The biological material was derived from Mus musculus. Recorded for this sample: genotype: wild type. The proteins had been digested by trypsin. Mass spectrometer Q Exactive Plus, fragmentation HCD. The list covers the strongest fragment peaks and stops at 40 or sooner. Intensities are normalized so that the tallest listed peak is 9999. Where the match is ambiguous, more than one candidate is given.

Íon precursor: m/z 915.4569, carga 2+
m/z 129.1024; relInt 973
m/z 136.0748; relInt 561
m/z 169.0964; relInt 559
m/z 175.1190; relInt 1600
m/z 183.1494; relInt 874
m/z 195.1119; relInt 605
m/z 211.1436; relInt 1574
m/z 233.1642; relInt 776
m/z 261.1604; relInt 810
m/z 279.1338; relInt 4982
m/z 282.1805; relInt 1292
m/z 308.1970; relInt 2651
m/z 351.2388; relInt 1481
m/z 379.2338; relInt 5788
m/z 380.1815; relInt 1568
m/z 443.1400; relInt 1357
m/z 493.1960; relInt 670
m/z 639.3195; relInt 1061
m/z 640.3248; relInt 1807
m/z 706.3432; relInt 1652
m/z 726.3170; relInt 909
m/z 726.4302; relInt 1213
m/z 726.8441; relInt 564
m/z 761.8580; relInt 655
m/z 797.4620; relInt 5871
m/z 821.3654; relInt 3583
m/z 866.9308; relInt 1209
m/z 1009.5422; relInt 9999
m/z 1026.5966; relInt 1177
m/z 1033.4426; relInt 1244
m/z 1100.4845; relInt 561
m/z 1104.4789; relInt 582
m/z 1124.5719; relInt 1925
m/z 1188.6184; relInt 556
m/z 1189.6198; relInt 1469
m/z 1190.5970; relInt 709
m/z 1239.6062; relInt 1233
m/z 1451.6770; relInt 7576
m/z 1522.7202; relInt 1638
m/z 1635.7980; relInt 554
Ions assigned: y1 +R = 175.1190, y7 = 726.4302, y8 +A = 797.4620, y10 +PD = 1009.5422, y11 +D = 1124.5719, y12 +D = 1239.6062, y14 +PD = 1451.6770, y15 +A = 1522.7202, y15^2 = 761.8580, y16 +L = 1635.7980, y17^2 +P = 866.9308, b2 +PP = 195.1119, b3 +L = 308.1970, b4 +A = 379.2338, b7 +PDD = 706.3432, b8 +D = 821.3654, b10 +PD = 1033.4426, b11 +A = 1104.4789, a4 = 351.2388, int. AP = 169.0964, int. PL-CO = 183.1494, int. PL = 211.1436, int. PLA = 282.1805, int. PDDD = 443.1400
Candidates, best first:
1. PPLAPDDDPDAPAAQLAR [firm]
Formula: C79H124N22O28
Precursor error: +2.0 ppm
Intensity explained: 75%
Cleavages seen: 10 of 17
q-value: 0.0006
Protein: ProSAAS (Pcsk1n, Q9QXV0)
Position in protein: 121-138
Protein's organism: Mus musculus
Cleavage: one end was not made by the enzyme